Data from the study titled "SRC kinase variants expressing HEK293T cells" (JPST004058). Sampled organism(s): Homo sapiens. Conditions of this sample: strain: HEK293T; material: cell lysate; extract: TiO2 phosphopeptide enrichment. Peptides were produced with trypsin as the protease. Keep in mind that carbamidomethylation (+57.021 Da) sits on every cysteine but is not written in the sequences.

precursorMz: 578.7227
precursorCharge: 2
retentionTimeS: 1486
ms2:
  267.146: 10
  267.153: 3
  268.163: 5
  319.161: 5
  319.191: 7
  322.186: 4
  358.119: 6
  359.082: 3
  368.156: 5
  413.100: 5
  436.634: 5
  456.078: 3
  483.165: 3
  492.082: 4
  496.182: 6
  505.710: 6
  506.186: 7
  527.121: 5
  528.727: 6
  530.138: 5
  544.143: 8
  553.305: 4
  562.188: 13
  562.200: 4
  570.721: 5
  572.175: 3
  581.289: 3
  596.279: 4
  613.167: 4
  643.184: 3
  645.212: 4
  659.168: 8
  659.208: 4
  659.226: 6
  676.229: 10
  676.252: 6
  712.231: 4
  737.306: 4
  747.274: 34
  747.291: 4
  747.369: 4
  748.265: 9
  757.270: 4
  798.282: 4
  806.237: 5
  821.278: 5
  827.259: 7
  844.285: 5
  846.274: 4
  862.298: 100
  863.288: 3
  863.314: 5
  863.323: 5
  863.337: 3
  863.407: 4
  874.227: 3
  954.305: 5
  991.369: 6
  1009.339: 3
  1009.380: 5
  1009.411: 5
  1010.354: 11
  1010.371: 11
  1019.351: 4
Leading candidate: FFDANY[Phospho]DGK
Chance of being right: 99%
Other possibilities: none found
Formula: C50H66N11O19P | Theoretical neutral mass: 1155.4274 Da | Error: +3.0 ppm | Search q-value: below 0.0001 | Precursor neutral mass: 1155.431 Da | Residues whose order the peaks leave open: D7-K9
Fragment annotation: 267.146 (a2); 319.161 (y3); 496.182 (y8-H2O++); 544.143 (internal DANY[Phospho]); 562.188 (y4); 659.208 (y5-NH3); 676.229 (y5); 747.274 (y6); 844.285 (y7-H2O); 862.298 (y7); 991.369 (y8-H2O); 1009.380 (y8)